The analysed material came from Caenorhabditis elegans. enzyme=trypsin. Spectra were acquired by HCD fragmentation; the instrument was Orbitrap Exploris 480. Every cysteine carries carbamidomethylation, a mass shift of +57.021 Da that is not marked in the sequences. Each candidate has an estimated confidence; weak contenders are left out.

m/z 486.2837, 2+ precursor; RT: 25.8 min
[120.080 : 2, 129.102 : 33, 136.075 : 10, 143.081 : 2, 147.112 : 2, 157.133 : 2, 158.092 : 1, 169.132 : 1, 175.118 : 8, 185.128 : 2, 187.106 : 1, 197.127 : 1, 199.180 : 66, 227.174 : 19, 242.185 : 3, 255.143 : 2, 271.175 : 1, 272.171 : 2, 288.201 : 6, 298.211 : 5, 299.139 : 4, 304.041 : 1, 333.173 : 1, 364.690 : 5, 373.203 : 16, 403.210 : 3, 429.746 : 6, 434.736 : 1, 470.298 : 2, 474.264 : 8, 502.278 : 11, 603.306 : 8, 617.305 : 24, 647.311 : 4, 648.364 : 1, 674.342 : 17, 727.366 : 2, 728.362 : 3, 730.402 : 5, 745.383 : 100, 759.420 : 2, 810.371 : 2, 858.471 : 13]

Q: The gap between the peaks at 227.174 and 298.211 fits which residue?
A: Gap 71.037: alanine (A), residue mass 71.037.

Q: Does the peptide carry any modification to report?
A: None to report.

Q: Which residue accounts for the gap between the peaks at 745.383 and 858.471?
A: The distance between the peaks is 113.088, which fits the residue mass of leucine or isoleucine (L/I), 113.084.

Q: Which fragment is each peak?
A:
y1 +R 175.12
y2 +L 288.20
y4 +GE 474.26
y5 +E 603.31
y6 +A 674.34
y7 +A 745.38
y8 +I 858.47
b2 +II 227.17
b3 +A 298.21
y1-NH3 158.09
y2-NH3 271.18
y7-H2O 727.37
a2 199.18
int(AA) 143.08
int(IA-CO) 157.13
int(IA) 185.13

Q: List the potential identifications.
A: IIAAEGELR (90%)

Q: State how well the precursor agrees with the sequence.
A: Calc. m/z 486.2796, error +8.3 ppm.

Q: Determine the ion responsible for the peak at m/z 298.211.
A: That's b3 at m/z 298.211, in other words the first 3 residues (IIA), charge 1+.